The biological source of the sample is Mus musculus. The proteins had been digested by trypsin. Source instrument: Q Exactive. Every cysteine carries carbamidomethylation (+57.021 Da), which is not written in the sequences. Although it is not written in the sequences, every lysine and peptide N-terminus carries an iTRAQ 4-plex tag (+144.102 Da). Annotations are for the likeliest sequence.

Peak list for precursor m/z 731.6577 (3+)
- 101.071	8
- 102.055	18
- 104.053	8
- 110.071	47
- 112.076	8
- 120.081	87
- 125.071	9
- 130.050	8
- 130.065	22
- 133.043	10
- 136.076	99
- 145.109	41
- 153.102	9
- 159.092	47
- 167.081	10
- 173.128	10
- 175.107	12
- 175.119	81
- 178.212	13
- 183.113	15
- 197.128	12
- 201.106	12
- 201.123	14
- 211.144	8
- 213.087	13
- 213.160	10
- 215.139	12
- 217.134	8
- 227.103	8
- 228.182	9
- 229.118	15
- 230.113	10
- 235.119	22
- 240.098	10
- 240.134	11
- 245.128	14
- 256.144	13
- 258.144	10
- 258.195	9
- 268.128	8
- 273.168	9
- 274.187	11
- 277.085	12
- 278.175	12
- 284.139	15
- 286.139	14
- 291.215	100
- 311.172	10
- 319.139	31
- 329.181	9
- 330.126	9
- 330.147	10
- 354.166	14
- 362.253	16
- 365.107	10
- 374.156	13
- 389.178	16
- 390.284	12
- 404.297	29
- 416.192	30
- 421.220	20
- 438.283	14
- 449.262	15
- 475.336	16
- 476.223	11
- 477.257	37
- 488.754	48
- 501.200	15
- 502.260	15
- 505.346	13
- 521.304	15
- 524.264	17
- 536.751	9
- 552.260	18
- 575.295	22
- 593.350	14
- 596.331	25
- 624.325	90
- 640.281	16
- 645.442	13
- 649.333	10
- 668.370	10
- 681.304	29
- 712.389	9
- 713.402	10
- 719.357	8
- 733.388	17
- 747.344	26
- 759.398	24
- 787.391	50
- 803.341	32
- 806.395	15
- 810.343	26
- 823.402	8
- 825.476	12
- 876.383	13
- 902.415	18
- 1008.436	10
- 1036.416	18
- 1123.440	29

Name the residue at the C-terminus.
Arginine, symbol R.

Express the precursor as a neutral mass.
2191.951 Da, found by subtracting 1.00728 from the m/z and multiplying the difference by 3.

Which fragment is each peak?
136.076 [imm Y], 624.325 [b4], 120.081 [imm F], 175.119 [y1], 787.391 [b5], 159.092 [imm W], 145.109 [whole tag], 477.257 [b3], 1123.440 [y9], 747.344 [y6], 596.331 [a4], 759.398 [a5], 575.295 [y4], 1036.416 [y8], 102.055 [imm E], 449.262 [a3], 876.383 [y7], 476.223 [y3], 133.043 [imm C(cam)], 273.168 [b1], 101.071 [imm Q]

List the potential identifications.
- QGFFYPWSCEGDVWDR, 0.99

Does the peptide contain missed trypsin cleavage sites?
Zero missed sites.

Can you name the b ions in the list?
b1, b3, b4 and b5.

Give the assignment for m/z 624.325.
The signal at m/z 624.325 is annotated b4: the first 4 residues (QGFF), charge 1+.